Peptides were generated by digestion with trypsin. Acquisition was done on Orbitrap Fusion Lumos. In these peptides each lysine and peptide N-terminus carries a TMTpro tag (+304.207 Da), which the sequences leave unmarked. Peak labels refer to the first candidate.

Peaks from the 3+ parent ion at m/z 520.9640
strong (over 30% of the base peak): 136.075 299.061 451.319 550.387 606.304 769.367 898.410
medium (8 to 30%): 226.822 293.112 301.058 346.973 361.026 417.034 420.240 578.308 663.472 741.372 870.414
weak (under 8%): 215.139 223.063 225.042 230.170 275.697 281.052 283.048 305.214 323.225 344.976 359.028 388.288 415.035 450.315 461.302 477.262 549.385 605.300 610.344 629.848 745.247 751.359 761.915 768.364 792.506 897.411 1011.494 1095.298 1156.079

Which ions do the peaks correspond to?
y1 +K (451.32); y2 +V (550.39); y2 2+ (275.70); y3 +I (663.47); y4 +E (792.51); b1 +N(+0.98) (420.24); b2 +G (477.26); b3 +E (606.30); b4 +Y (769.37); b5 +E (898.41); b6 +I (1011.49); b4-H2O (751.36); a3 (578.31); a4 (741.37); a5 (870.41); int(EY) (293.11); Imm-Y (136.08); cleaved tag (305.21)

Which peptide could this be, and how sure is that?
N(+0.98)GEYEIVK - confident

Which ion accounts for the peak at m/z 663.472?
The peak at m/z 663.472 comes from y3, that is, the last 3 residues (IVK), charge 1+.

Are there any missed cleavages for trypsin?
There are none.

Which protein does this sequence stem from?
Malate dehydrogenase (mdh, P61973), residues 298 to 305.